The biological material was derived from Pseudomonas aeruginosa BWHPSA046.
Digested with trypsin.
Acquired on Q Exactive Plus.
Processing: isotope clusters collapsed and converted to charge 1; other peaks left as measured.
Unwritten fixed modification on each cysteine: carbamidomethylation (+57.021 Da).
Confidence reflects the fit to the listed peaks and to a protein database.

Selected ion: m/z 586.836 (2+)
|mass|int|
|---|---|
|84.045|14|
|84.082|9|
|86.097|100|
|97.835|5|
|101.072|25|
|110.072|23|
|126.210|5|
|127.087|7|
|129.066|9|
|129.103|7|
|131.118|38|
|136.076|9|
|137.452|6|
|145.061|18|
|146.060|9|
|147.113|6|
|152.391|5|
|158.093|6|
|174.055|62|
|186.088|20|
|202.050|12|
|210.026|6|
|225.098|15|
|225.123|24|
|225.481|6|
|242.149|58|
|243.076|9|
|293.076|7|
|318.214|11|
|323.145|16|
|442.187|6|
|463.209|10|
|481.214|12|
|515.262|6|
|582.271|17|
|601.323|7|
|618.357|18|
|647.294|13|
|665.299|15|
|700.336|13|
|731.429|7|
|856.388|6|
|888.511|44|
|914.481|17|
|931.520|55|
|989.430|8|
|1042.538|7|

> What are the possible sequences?
LQAEISNVK(+43.01)K
Probability: 90%

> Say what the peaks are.
* 84.045 = Imm-E-H2O
* 84.082 = Imm-K-NH3
* 86.097 = Imm-L/I
* 101.072 = Imm-Q
* 129.103 = y1-H2O
* 147.113 = y1
* 225.123 = b2-NH3
* 242.149 = b2
* 318.214 = y2
* 618.357 = y5
* 931.520 = y8

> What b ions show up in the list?
b2.

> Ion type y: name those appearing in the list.
y1, y2, y5 and y8.

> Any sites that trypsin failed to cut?
The peptide contains none.

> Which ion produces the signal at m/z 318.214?
The peak at m/z 318.214 is y2: the last 2 residues (KK), charge 1+.